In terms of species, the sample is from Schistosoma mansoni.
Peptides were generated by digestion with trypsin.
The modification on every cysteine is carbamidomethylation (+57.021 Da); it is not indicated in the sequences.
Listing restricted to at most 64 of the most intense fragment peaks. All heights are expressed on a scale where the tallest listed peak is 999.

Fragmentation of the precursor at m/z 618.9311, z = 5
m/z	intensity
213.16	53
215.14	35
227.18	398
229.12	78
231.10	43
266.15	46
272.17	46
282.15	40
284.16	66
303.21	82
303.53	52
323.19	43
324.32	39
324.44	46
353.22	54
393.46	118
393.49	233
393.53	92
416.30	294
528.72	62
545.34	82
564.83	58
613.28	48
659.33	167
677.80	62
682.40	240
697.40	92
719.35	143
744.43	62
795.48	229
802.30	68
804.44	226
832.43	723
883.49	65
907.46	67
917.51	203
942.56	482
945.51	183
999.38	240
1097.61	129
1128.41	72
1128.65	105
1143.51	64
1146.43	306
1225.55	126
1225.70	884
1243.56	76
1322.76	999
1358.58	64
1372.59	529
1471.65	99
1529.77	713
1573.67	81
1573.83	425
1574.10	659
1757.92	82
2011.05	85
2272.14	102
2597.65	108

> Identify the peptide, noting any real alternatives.
  LLSEAHFDDNTEVLIAPPSVFLHEIRK, near certain, 99%

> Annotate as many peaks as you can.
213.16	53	internal VL
215.14	35	unassigned
227.18	398	b2
229.12	78	internal EV
231.10	43	internal TE
266.15	46	internal APP
272.17	46	unassigned
282.15	40	internal PPS
284.16	66	internal PSV
303.21	82	y2
303.53	52	unassigned
323.19	43	unassigned
324.32	39	unassigned
324.44	46	unassigned
353.22	54	unassigned
393.46	118	unassigned
393.49	233	unassigned
393.53	92	unassigned
416.30	294	y3
528.72	62	unassigned
545.34	82	y4
564.83	58	y9(2+)
613.28	48	b11-H2O(2+)
659.33	167	unassigned
677.80	62	b12-H2O(2+)
682.40	240	y5
697.40	92	y12(2+)
719.35	143	unassigned
744.43	62	unassigned
795.48	229	y6
802.30	68	unassigned
804.44	226	unassigned
832.43	723	unassigned
883.49	65	unassigned
907.46	67	unassigned
917.51	203	unassigned
942.56	482	y7
945.51	183	unassigned
999.38	240	unassigned
1097.61	129	unassigned
1128.41	72	unassigned
1128.65	105	y9
1143.51	64	unassigned
1146.43	306	unassigned
1225.55	126	b11-H2O
1225.70	884	y10
1243.56	76	b11
1322.76	999	y11
1358.58	64	unassigned
1372.59	529	b12
1471.65	99	b13
1529.77	713	unassigned
1573.67	81	unassigned
1573.83	425	unassigned
1574.10	659	unassigned
1757.92	82	unassigned
2011.05	85	unassigned
2272.14	102	unassigned
2597.65	108	unassigned

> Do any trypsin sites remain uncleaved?
1, located after R26.

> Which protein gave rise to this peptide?
Triosephosphate isomerase (TPI, P48501), residues 28 to 54; it is shared, with other genes numbering 1.

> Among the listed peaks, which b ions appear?
b2, b11, b12 and b13.

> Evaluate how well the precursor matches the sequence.
Calc. m/z 618.9310, error +0.2 ppm.